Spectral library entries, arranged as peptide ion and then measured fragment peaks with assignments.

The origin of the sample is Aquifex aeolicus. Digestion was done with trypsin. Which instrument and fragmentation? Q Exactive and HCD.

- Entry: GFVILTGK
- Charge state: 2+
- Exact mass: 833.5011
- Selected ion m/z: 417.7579
157.133, 27; 159.091, 6; 175.119, 25; 177.102, 100 a2
185.128, 8; 185.164, 19 internal VI-28; 186.123, 9 y2-18; 187.107, 47 y2-17
197.130, 6 internal LT-18; 201.122, 12 y4-17^2; 204.134, 19 y2; 205.097, 47 b2
213.159, 13 internal VI; 215.102, 7; 215.138, 9 internal LT; 235.107, 15
243.133, 6; 244.164, 9; 246.155, 5; 251.102, 16
259.144, 9; 260.197, 6; 303.168, 6; 304.164, 18 b3
305.182, 52 y3; 331.169, 5; 343.209, 16; 344.977, 9
345.976, 12; 346.973, 49; 360.197, 6; 388.832, 6
513.315, 9; 531.350, 46 y5; 532.279, 9; 630.417, 45 y6
722.393, 6; 848.422, 6; 849.435, 9
Confidence: fairly high